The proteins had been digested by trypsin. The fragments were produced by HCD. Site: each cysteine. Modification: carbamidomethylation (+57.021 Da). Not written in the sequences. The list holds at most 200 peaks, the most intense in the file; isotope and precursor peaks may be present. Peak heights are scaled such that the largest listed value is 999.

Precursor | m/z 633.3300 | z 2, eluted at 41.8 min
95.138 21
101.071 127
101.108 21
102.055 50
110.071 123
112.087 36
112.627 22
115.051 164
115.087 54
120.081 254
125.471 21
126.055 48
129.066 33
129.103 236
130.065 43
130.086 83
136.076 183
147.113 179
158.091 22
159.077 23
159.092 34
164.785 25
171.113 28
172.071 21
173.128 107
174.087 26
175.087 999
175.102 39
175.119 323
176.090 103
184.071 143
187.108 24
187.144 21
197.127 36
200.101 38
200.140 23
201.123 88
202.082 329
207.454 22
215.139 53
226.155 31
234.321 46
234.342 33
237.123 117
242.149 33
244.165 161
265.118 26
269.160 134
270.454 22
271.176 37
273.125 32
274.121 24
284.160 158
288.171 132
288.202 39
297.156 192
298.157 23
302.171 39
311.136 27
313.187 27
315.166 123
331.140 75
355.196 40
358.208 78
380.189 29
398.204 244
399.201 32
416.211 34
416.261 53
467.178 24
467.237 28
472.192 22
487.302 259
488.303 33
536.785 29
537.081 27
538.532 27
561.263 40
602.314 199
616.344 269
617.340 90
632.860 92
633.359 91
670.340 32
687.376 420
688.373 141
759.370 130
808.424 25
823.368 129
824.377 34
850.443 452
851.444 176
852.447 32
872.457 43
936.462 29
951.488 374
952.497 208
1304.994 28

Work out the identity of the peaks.
175.12,y1+ +R
288.20,y2+ +L
416.26,y3+ +Q
487.30,y4+ +A
616.34,y5+ +E
687.38,y6+ +A
850.44,y7+ +Y
951.49,y8+ +T
115.05,b1+ +[Carbamyl]-A
202.08,b2+ +S
315.17,b3+ +L
416.21,b4+ +T
158.09,y1-NH3+
271.18,y2-NH3+
467.24,y8-H2O++
184.07,b2-H2O+
297.16,b3-H2O+
398.20,b4-H2O+
561.26,b5-H2O+
174.09,a2+
173.13,int. SL-CO
187.14,int. LT-CO
197.13,int. LT-H2O
200.10,int. AQ
201.12,int. SL
215.14,int. LT
237.12,int. TY-CO
242.15,int. QL
265.12,int. TY
284.16,int. SLT-H2O
302.17,int. SLT
313.19,int. AQL
101.07,immonium Q
102.06,immonium E
112.09,immonium R-NH3
136.08,immonium Y
298.16,b3-H2O+ M+1
488.30,y4+ M+1
688.37,y6+ M+1
851.44,y7+ M+1
852.45,y7+ M+2
952.50,y8+ M+1

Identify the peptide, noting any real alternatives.
[Carbamyl]-ASLTYAEAQLR, 0.99

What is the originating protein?
Exosome complex exonuclease RRP44 (DIS3, Q9Y2L1), residues 586 to 596.